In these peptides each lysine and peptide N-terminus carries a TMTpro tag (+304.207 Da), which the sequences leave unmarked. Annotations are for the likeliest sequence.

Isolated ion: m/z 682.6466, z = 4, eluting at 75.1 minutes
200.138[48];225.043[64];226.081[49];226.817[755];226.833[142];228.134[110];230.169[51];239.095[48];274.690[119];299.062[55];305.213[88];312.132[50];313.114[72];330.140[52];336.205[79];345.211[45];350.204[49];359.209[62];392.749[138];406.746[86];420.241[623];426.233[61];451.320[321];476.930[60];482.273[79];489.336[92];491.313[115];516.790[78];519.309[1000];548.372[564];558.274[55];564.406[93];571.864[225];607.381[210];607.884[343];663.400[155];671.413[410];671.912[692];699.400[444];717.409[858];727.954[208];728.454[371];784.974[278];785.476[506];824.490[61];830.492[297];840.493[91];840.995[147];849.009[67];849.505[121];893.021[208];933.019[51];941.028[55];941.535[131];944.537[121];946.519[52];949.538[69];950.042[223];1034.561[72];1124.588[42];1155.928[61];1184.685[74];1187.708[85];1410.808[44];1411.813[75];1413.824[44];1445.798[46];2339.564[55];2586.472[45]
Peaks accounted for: int IN-28 200.138 | int IN 228.134 | y2(2+) 274.690 | cleaved tag 305.213 | int NSQ-18 312.132 | int NSQ 330.140 | b1 420.241 | int PTIN 426.233 | y1 451.320 | int PLRD 482.273 | a2 491.313 | b2 519.309 | y2 548.372 | y7(2+) 571.864 | y8(2+) 607.381 | y9(2+) 671.413 | b4-18 699.400 | b4 717.409 | y10(2+) 727.954 | y11(2+) 784.974 | y11(2+) M+1 785.476 | b5 830.492 | y12-17(2+) 840.493 | y12-17(2+) M+1 840.995 | y12(2+) 849.009 | y12(2+) M+1 849.505 | y14-17(2+) 941.028 | b6 944.537 | y14(2+) 949.538
Top hit: DVPTINSQNIQAPLRDLPK
Confidence in the match: near certain
Modifications: only the fixed ones
Elemental formula: C108[13C]14H205N29[15N]4O36
Monoisotopic mass: 2726.5576 Da
Precursor mass error: -0.1 ppm
Backbone bonds with an ion: 13 of 18
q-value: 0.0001
From protein: Lipoprotein (Bd1443, Q6MN20)
Protein's organism: Bdellovibrio bacteriovorus
Order taken from the database: P3-T4, P13-L17

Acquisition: The sample was prepared from Bdellovibrio bacteriovorus HD100. Recorded for this sample: strain: HD100 and K-12 MG1655; material: cell pellet; genotype: wild type; medium: Ca/HEPES buffer. The protease here was trypsin. What were the spectra measured on? Orbitrap Fusion Lumos.